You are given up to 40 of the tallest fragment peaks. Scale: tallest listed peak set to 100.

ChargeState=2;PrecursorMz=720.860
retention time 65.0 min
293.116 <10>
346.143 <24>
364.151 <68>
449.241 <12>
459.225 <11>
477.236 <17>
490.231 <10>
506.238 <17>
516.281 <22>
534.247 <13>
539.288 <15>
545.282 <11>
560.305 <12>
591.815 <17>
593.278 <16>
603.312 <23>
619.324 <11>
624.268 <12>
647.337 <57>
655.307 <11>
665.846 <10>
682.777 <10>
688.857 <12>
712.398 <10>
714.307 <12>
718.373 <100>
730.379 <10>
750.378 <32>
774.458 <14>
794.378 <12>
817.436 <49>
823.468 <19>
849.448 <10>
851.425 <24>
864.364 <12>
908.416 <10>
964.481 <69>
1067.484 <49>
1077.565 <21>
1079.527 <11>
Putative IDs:
- DFTLM(ox)VAGESGLGK	90%
Theoretical neutral mass: 1439.6966 Da | Explained intensity: 61% | Bonds covered: 6 of 13 | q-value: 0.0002 | Residues the ladder does not order: D1-T3, G8-S10, G11-K14
Labelled peaks: y7 = 647.337 | y8 = 718.373 | y9 = 817.436 | y10 = 964.481 | y11 = 1077.565 | y11^2+ = 539.288 | b3 = 364.151 | b4 = 477.236 | b5 = 624.268 | b7 = 794.378 | b10 = 1067.484 | b3-18 = 346.143 | b4-18 = 459.225 | b7-64 = 730.379 | a4 = 449.241 | prec-64^2+ = 688.857

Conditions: Sample organism: Homo sapiens. Sample details: material: cerebral cortex; clinical group: Alzheimer disease; extract: sarkosyl-insoluble fraction. Protease for the digest: trypsin. Mass spectrometer used: timsTOF Pro.